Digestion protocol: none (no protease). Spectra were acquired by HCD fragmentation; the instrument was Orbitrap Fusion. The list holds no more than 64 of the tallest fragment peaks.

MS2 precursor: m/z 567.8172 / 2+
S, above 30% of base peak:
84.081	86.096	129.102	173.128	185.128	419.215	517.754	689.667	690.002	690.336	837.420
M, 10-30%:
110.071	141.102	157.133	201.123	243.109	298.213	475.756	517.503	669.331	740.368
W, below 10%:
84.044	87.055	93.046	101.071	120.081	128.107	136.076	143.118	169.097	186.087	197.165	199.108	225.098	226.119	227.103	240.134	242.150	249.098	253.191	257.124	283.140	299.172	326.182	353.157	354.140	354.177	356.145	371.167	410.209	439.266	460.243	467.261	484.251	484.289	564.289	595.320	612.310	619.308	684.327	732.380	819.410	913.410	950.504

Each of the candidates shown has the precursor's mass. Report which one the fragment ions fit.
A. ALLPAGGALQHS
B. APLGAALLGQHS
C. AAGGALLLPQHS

A: ALLPAGGALQHS. Ion matches (b and y): 12 for A, 3 for B and 3 for C.

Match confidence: almost certain
Marked peaks: immonium Q-NH3 at 84.04, immonium L/I at 86.10, immonium Q at 101.07, immonium H at 110.07, PA-CO internal at 141.10, a2 at 157.13, PA internal at 169.10, b2 at 185.13, AGG internal at 186.09, y2-H2O at 225.10, PAG internal at 226.12, LQ internal at 242.15, y2 at 243.11, AGGA internal at 257.12, PAGG internal at 283.14, b3 at 298.21, GGAL internal at 299.17, y3-H2O at 353.16, y3-NH3 at 354.14, PAGGA internal at 354.18, y3 at 371.17, y9-H2O^2 at 410.21, y9^2 at 419.22, PAGGAL internal at 467.26, y10^2 at 475.76, y4 at 484.25, y6 at 612.31, y7 at 669.33, y8 at 740.37, y9-H2O at 819.41, y9 at 837.42, y10 at 950.50